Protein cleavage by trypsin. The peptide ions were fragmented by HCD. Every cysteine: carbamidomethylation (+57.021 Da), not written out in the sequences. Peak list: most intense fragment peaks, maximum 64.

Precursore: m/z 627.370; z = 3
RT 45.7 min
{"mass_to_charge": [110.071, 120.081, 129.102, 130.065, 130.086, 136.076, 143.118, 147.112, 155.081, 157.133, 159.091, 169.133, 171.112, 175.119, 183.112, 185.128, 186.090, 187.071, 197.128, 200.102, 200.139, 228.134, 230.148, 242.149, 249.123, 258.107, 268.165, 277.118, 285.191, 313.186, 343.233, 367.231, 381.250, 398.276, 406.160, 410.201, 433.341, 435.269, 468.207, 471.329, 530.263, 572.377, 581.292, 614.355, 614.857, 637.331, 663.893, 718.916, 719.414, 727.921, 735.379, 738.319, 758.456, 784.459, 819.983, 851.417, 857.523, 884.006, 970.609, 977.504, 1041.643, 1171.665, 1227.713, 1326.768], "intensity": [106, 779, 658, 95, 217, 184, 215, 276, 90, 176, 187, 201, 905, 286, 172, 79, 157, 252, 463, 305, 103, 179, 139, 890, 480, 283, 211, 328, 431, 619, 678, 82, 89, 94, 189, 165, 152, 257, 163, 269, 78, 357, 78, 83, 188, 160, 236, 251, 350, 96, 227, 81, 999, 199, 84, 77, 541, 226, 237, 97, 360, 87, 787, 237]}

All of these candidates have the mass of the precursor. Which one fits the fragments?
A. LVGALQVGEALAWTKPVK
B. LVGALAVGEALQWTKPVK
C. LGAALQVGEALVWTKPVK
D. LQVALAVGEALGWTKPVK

C
The counts of b and y ions that match are 6 for A, 6 for B, 19 for C and 8 for D.

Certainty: almost certain
Peak annotations: 147.112 (y1) | 343.233 (y3) | 471.329 (y4) | 572.377 (y5) | 758.456 (y6) | 857.523 (y7) | 970.609 (y8) | 1041.643 (y9) | 1227.713 (y11) | 614.355 (y11++) | 1326.768 (y12) | 663.893 (y12++) | 727.921 (y13++) | 784.459 (y14++) | 819.983 (y15++) | 884.006 (y17++) | 171.112 (b2) | 242.149 (b3) | 313.186 (b4) | 129.102 (y1-H2O) | 130.086 (y1-NH3) | 718.916 (y13-H2O++) | 719.414 (y13-NH3++) | 143.118 (a2) | 285.191 (a4) | 157.133 (internal-AL-CO) | 169.133 (internal-PV-CO) | 185.128 (internal-AL) | 187.071 (internal-GE) | 197.128 (internal-PV) | 200.102 (internal-GAA) | 200.139 (internal-QV-CO) | 228.134 (internal-QV) | 230.148 (internal-TK) | 258.107 (internal-GEA) | 159.091 (imm W)